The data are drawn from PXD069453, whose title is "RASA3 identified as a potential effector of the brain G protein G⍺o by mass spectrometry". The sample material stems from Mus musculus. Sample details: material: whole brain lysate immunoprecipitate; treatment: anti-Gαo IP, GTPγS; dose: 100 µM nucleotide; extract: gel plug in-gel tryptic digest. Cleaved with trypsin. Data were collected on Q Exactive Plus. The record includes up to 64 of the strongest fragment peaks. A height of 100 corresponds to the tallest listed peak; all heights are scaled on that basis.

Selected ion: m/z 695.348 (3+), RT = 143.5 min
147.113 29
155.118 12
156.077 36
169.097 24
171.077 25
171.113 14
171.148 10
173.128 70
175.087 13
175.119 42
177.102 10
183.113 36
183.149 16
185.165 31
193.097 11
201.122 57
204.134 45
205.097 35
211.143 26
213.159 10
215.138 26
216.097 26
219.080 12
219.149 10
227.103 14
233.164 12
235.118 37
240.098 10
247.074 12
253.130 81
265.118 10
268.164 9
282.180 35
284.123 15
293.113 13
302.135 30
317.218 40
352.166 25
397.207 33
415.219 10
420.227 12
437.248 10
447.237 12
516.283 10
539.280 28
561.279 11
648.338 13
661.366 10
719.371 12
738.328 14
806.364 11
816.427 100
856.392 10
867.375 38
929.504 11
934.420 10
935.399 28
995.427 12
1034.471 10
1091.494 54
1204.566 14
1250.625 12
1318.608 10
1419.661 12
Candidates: {"FGFLTVTNLGVENMNHYK": "99%"}
Modified residues: none; Formula: C95H142N24O27S; Share of listed intensity explained: 18%; Backbone bonds with an ion: 12 of 17; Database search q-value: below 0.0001; Source protein: Tyrosine-protein phosphatase non-receptor type 9 (Ptpn9, O35239); Residues: 426-443; Neutral mass: 2083.022 Da
Peak labels:
147.113: y1
177.102: a2
205.097: b2
352.166: b3
447.237: y3
561.279: y4
806.364: y6
935.399: y7
1034.471: y8
1091.494: y9
1204.566: y10
1318.608: y11
1419.661: y12